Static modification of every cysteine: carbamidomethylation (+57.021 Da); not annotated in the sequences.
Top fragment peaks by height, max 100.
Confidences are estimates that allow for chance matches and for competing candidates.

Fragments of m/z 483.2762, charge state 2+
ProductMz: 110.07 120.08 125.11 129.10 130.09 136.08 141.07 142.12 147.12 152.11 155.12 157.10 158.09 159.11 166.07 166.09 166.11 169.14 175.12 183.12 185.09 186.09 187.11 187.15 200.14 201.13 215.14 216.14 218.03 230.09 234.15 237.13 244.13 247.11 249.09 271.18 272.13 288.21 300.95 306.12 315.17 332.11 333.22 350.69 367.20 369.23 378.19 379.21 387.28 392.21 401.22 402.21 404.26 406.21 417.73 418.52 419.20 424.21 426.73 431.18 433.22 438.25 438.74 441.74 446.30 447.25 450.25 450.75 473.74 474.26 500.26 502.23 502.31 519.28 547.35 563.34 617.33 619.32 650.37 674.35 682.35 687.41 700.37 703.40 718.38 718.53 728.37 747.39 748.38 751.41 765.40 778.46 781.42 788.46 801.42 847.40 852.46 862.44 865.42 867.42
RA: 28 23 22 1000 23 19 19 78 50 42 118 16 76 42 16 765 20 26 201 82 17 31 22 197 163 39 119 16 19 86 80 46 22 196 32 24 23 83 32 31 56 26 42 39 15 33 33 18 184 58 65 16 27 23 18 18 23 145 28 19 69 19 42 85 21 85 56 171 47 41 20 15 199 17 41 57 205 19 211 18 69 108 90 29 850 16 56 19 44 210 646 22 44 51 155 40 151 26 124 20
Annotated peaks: y1+ = 147.12, y2+ = 234.15, y3+ = 333.22, y4+ = 446.30, y5+ = 547.35, y7+ = 751.41, y8+ = 852.46, y8++ = 426.73, b2+ = 215.14, b4+ = 419.20, y1-H2O+ = 129.10, y1-NH3+ = 130.09, y2-H2O+ = 216.14, y7-CH4SO+ = 687.41, y7-H2O++ = 367.20, y8-CH4SO+ = 788.46, y8-H2O++ = 417.73, b5-H2O+ = 502.23, b8-H2O+ = 801.42, a2+ = 187.15
Ranking:
  LTGM[Oxidation]TLVSK (confidence 90%)
Mods: oxidation on M4
Mass error: +11.9 ppm
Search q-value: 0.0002
Likely interfering peptide: VM[Oxidation]TDDVIR, 2+, precursor 482.75. Ions: y1+ = 175.12, b2+ = 247.11, y2+ = 288.21, y3+ = 387.28, y4+ = 502.31, y5+ = 617.33, y6+ = 718.38, y7+ = 865.42

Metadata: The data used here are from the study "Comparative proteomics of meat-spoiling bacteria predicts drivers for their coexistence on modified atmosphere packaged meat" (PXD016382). Sample conditions: material: bacterial cells; medium: meat simulation medium; time: exponential growth phase. Proteins were subjected to digestion with trypsin. How were the spectra acquired? On Q Exactive HF-X, using HCD.